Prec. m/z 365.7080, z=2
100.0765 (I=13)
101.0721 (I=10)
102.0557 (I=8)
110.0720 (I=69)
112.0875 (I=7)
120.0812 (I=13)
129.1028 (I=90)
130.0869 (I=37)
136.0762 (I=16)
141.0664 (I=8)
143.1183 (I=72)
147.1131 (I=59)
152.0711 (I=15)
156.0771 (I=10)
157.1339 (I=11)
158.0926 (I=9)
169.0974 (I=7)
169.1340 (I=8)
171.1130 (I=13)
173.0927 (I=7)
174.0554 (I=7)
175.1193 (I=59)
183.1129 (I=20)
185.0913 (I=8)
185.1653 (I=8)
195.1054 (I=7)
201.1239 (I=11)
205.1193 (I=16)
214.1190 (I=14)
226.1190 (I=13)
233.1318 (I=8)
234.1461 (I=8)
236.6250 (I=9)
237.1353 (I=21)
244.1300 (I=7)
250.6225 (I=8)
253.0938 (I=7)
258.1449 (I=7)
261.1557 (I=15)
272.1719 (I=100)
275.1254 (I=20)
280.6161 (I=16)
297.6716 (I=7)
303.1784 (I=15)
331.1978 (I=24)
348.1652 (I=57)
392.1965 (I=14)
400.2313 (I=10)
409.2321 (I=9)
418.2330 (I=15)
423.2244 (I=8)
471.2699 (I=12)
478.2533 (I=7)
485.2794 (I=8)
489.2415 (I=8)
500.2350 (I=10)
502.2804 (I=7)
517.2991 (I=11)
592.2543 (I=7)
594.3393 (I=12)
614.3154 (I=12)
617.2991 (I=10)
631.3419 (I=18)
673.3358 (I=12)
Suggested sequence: VNVSPSK [99%]
Mods: none
Elemental formula: C31H55N9O11
Theoretical neutral mass: 729.4021 Da
Matched intensity: 25%
Cleavages seen: 6 of 6
Taxon: Homo sapiens
Observed mass: 729.401 Da
Residues the ladder does not order: none
Interpreted peaks: 129.1028: y1-H2O | 130.0869: y1-NH3 | 147.1131: y1 | 214.1190: b2 | 234.1461: y2 | 331.1978: y3 | 418.2330: y4 | 517.2991: y5 | 614.3154: y6-NH3 | 631.3419: y6

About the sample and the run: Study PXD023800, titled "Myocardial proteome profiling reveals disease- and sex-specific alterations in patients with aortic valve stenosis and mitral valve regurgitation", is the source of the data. Sample origin: Homo sapiens. Sample details: run type: pooled QC; method: Q Exactive HF-X, label-free data-dependent acquisition, unfractionated. Proteolysis: trypsin. Acquired with HCD fragmentation.